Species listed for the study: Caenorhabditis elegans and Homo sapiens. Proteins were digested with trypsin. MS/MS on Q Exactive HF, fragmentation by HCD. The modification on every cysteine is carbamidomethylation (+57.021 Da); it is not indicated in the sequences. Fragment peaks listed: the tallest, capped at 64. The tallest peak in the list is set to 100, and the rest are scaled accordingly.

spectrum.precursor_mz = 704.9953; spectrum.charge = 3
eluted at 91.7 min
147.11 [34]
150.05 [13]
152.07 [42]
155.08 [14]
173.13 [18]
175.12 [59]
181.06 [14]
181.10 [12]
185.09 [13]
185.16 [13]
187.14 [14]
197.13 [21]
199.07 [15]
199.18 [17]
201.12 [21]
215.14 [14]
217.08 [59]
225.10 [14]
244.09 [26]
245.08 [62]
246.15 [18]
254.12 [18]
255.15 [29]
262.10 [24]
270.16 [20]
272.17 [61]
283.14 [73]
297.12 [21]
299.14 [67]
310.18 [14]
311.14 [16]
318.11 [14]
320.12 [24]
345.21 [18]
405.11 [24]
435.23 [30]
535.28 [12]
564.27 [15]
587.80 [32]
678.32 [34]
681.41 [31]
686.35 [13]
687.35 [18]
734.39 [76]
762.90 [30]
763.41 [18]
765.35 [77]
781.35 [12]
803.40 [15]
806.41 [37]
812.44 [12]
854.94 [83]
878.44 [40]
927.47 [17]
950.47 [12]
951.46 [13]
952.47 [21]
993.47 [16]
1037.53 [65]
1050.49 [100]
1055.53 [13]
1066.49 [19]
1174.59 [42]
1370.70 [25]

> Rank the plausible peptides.
DECPSGPPVHGASEEYLLR
ID confidence: confident, 99%

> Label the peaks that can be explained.
175.12 -> y1, 1037.53 -> y9, 1174.59 -> y10, 587.80 -> y10++, 1370.70 -> y12, 734.39 -> y13++, 762.90 -> y14++, 806.41 -> y15++, 854.94 -> y16++, 245.08 -> b2, 405.11 -> b3, 217.08 -> a2, 535.28 -> internal-PSGPPV

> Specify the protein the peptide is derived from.
Beta-hexosaminidase A (hex-1, Q22492, Caenorhabditis elegans), residues 103 to 121.

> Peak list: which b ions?
b2 and b3.

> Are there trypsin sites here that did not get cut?
Zero.

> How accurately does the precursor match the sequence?
The mass error is +2.8 ppm, as the calculated m/z is 704.9933.